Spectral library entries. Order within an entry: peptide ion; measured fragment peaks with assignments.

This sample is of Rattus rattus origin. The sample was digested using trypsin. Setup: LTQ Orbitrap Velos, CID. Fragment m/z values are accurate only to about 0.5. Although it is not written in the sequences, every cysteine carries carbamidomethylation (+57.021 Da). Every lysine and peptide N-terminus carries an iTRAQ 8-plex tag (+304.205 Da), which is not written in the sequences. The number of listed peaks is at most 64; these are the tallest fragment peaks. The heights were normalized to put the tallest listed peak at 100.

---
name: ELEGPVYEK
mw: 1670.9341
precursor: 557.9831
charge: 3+
mz_values: [169.10, 201.17, 219.20, 226.22, 265.17, 281.73, 290.89, 293.19, 294.25, 305.34, 363.15, 372.43, 406.96, 415.93, 434.34, 435.32, 442.43, 450.35, 451.42, 452.41, 456.53, 461.18, 465.42, 470.41, 489.54, 498.98, 519.24, 521.27, 529.37, 562.29, 579.43, 580.38, 581.40, 597.45, 611.51, 619.71, 658.40, 675.47, 676.43, 677.42, 683.77, 684.61, 715.55, 725.54, 726.62, 727.69, 732.53, 733.50, 734.46, 742.51, 743.50, 744.50, 808.47, 842.55, 911.58, 912.58, 928.79, 929.63, 930.61, 931.63, 938.62, 939.69, 1092.63, 1093.65]
intensity_values: [2, 3, 3, 3, 4, 2, 3, 15, 2, 3, 2, 34, 4, 14, 13, 3, 5, 4, 100, 8, 5, 2, 27, 25, 3, 22, 2, 2, 3, 9, 3, 57, 10, 4, 19, 2, 3, 4, 26, 5, 2, 10, 4, 4, 5, 10, 2, 30, 7, 3, 52, 12, 3, 3, 6, 2, 6, 72, 25, 2, 2, 2, 5, 3]
ann: [null, null, null, "y1 2+", null, null, "y2 2+", null, null, null, null, "y3 2+", null, "b5 2+", "b1", "b1 M+1", null, null, "y1", "y1 M+1", null, null, "b6 2+", "y5 2+", null, "y6 2+", null, null, "b2-H2O", null, null, "y2", "y2 M+1", null, "b8 2+", null, "b3-H2O", null, "b3", "b3 M+1", null, null, "b4-H2O", "y3-H2O", null, null, null, "b4", "b4 M+1", null, "y3", "y3 M+1", null, "y4", "b6-H2O", "b6-H2O M+1", null, "b6", "b6 M+1", null, null, null, "b7", "b7 M+1"]
Reliability: confident, 99%

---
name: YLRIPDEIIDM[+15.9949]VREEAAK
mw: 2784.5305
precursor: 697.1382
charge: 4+
mz_values: [201.17, 219.22, 369.24, 451.46, 468.32, 522.45, 531.97, 532.97, 548.48, 581.52, 582.64, 593.49, 594.53, 595.56, 596.48, 627.48, 628.43, 653.03, 661.03, 708.83, 709.65, 720.55, 722.52, 723.49, 741.64, 758.27, 766.78, 767.56, 785.54, 798.04, 806.80, 808.79, 821.34, 828.20, 830.80, 833.70, 834.54, 835.32, 836.07, 840.77, 850.00, 850.86, 852.84, 853.66, 854.73, 855.60, 856.85, 859.59, 860.56, 861.53, 862.80, 863.48, 875.09, 875.81, 880.61, 881.61, 882.36, 885.57, 936.94, 968.71, 1062.68, 1065.64, 1210.38, 1228.71]
intensity_values: [14, 8, 12, 30, 15, 15, 100, 12, 8, 8, 9, 9, 7, 61, 37, 24, 11, 30, 8, 8, 21, 10, 18, 12, 11, 16, 53, 44, 9, 10, 78, 7, 8, 73, 29, 16, 11, 24, 10, 8, 7, 13, 13, 22, 19, 11, 21, 22, 16, 11, 24, 9, 10, 12, 15, 11, 16, 9, 18, 13, 10, 8, 8, 9]
ann: [null, null, "b3 2+", "y1", "b1", "y2", "b6 2+", null, null, "b2", null, "y3", null, null, null, "y8 2+", null, "b8 2+", null, null, "b9 2+ or a3", "b3-NH3", "y4", null, "y10 2+", null, "b10 2+", null, null, "y11 2+", null, null, null, null, null, null, null, null, null, "b11 2+", null, null, null, null, null, null, null, null, null, null, "y12 2+", null, null, null, null, null, null, null, null, null, "b6", null, null, null]
Reliability: confident, 99%

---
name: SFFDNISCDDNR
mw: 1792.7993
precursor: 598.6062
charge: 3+
mz_values: [175.09, 187.05, 191.20, 195.18, 196.04, 198.07, 200.09, 201.11, 202.01, 203.15, 205.24, 212.09, 213.11, 214.05, 219.21, 220.17, 228.20, 230.06, 255.23, 272.19, 289.30, 305.33, 343.33, 363.27, 374.29, 377.20, 392.28, 395.23, 397.22, 404.24, 451.38, 458.76, 478.22, 479.30, 483.27, 497.14, 498.22, 501.03, 502.26, 515.28, 519.27, 539.32, 540.54, 549.48, 550.23, 658.59, 679.36, 680.37, 682.34, 686.47, 706.42, 708.47, 724.25, 748.39, 749.38, 766.29, 767.27, 768.45, 866.50, 880.45, 915.50, 916.44, 1028.57, 1031.49]
intensity_values: [3, 6, 2, 5, 8, 2, 12, 19, 4, 4, 3, 6, 4, 5, 6, 3, 3, 4, 2, 6, 11, 3, 5, 5, 3, 9, 8, 3, 3, 5, 11, 3, 5, 3, 2, 4, 3, 3, 3, 4, 13, 8, 4, 7, 3, 2, 21, 14, 2, 8, 2, 3, 4, 6, 9, 100, 32, 8, 3, 3, 29, 5, 3, 3]
ann: ["y1", null, null, null, null, null, null, null, null, null, null, null, null, null, null, null, null, null, null, "y2-NH3", "y2", null, null, null, null, null, "b1", null, null, "y3", null, null, null, null, null, null, null, null, "y4-NH3", null, "y4", "b2", null, null, null, null, "y5", null, null, "b3", null, null, null, null, "y6-NH3", "y6", "y6 M+1", null, null, null, "b5", "b5 M+1", "b6", null]
Reliability: confident, 99%

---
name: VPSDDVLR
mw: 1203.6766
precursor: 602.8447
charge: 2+
mz_values: [175.11, 201.17, 219.20, 304.33, 305.29, 376.39, 377.37, 387.37, 388.35, 403.38, 404.37, 405.44, 417.17, 418.45, 451.40, 471.29, 472.65, 473.29, 476.43, 487.44, 491.33, 492.34, 502.34, 503.35, 510.31, 519.53, 531.41, 544.71, 545.44, 558.41, 566.22, 567.10, 569.38, 617.41, 696.51, 698.38, 703.46, 704.45, 713.45, 714.51, 733.49, 783.49, 784.52, 801.49, 802.45, 818.48, 819.47, 828.50, 831.65, 882.61, 899.60, 900.56, 901.55, 917.55, 984.56, 985.62, 986.57, 987.51, 1030.64, 1058.66, 1059.64, 1060.63, 1061.61, 1062.67]
intensity_values: [2, 2, 1, 4, 7, 12, 1, 12, 3, 3, 49, 5, 1, 1, 3, 2, 1, 7, 2, 2, 5, 1, 14, 3, 1, 1, 3, 3, 2, 1, 4, 4, 2, 1, 1, 2, 6, 4, 5, 2, 2, 3, 2, 100, 36, 7, 2, 2, 1, 1, 4, 23, 11, 2, 2, 2, 4, 2, 1, 2, 2, 2, 1, 2]
ann: [null, null, null, null, null, "a1", null, "y3", "y3 M+1", null, "b1", "b1 M+1", null, null, null, null, null, "a2", null, null, null, null, "y4", "y4 M+1", null, null, null, null, null, null, null, null, null, null, null, null, "b4", null, null, null, null, "y7-H2O", null, "y7", "y7 M+1", "b5", "b5 M+1", null, null, null, "b6-H2O", "b6-NH3", "b6-NH3 M+1", null, null, null, null, null, null, null, null, null, null, null]
Reliability: confident, 98%

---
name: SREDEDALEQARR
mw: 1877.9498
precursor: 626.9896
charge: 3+
mz_values: [188.12, 201.14, 219.19, 317.25, 329.23, 373.33, 374.31, 375.33, 376.41, 396.80, 422.49, 434.32, 451.37, 467.79, 469.07, 470.36, 479.99, 504.31, 505.33, 506.34, 509.77, 513.31, 518.87, 522.32, 533.49, 535.49, 544.40, 554.11, 555.05, 560.35, 561.51, 562.46, 575.07, 594.97, 599.38, 600.71, 601.56, 642.41, 687.34, 693.55, 731.46, 748.54, 749.58, 750.56, 792.49, 793.54, 802.52, 819.54, 820.52, 843.70, 852.91, 853.65, 861.88, 878.62, 880.63, 881.63, 931.60, 936.63, 948.60, 949.58, 1034.59, 1036.55, 1037.55, 1065.71]
intensity_values: [13, 22, 12, 19, 14, 31, 15, 25, 13, 33, 100, 43, 15, 19, 14, 14, 15, 17, 45, 20, 13, 17, 52, 12, 15, 18, 33, 24, 14, 19, 52, 20, 30, 22, 12, 19, 12, 18, 13, 17, 12, 50, 28, 13, 43, 13, 12, 34, 19, 13, 30, 21, 23, 21, 35, 21, 14, 16, 53, 24, 16, 49, 19, 17]
ann: [null, null, null, null, null, null, null, null, null, "b4 2+", "y7 2+", null, null, null, null, null, "y8 2+", null, null, null, null, "y4-NH3", "b6 2+", null, null, null, "y9 2+", null, null, null, null, null, null, null, null, null, null, "y5-NH3", null, null, null, null, null, null, "b4", "b4 M+1", null, null, null, null, "b12 2+", null, null, null, null, null, null, null, null, null, null, "b6", "b6 M+1", null]
Reliability: confident, 99%